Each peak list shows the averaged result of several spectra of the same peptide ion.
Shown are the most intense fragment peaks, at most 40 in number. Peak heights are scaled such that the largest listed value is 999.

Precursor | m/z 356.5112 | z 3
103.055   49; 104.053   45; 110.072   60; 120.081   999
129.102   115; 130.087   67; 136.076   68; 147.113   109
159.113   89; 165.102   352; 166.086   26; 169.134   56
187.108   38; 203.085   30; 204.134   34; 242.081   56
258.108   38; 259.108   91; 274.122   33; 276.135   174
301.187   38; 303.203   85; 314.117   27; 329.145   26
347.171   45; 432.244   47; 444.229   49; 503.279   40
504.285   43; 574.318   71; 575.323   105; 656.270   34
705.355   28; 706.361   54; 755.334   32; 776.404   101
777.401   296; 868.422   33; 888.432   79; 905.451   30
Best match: FQAM[Oxidation]AAEGVK
Confidence: near certain, 99%
Modifications: oxidation on M4
Elemental formula: C46H74N12O15S
Matched intensity: 51%
Bond coverage: 7 of 9
Protein match: FKBP-type 22 kDa peptidyl-prolyl cis-trans isomerase (fklB, P0A9L3)
Protein positions: 77-86
Organism: Escherichia coli
Order not fixed by the main ion series: F1-Q2, G8-V9
Fragment assignments:
103.055   49 ?; 104.053   45 immonium M; 110.072   60 ?; 120.081   999 immonium F
129.102   115 y1-H2O; 130.087   67 y1-NH3; 136.076   68 ?; 147.113   109 y1
159.113   89 ?; 165.102   352 ?; 166.086   26 ?; 169.134   56 ?
187.108   38 ?; 203.085   30 ?; 204.134   34 ?; 242.081   56 ?
258.108   38 internal AEG; 259.108   91 b2-NH3; 274.122   33 ?; 276.135   174 b2
301.187   38 ?; 303.203   85 y3; 314.117   27 ?; 329.145   26 internal AAEG
347.171   45 b3; 432.244   47 y4; 444.229   49 ?; 503.279   40 y5
504.285   43 ?; 574.318   71 y6; 575.323   105 ?; 656.270   34 ?
705.355   28 ?; 706.361   54 ?; 755.334   32 ?; 776.404   101 ?
777.401   296 ?; 868.422   33 ?; 888.432   79 ?; 905.451   30 ?

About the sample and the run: Organism: Escherichia coli. Fragmentation was carried out by HCD.